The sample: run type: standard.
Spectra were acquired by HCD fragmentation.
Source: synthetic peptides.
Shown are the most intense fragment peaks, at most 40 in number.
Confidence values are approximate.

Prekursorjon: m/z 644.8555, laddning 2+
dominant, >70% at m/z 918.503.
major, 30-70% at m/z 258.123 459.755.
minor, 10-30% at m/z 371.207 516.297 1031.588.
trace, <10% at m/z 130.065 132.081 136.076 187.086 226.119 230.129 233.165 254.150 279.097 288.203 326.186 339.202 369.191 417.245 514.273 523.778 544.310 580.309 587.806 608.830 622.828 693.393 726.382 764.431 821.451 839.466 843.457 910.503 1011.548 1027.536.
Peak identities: 288.203: y2, 417.245: y3, 580.309: y4, 693.393: y5, 764.431: y6, 821.451: y7, 918.503: y8, 459.755: y8²⁺, 1031.588: y9, 516.297: y9²⁺, 258.123: b2, 371.207: b3, 230.129: a2, 226.119: internal-PGA, 339.202: internal-LPGA, 136.076: immonium Y
First choice: AWLPGALYELR
Confidence: very strong
Mods: none
Intensity explained: 87%
Cleavages seen: 8 of 10
Observed mass: 1287.696 Da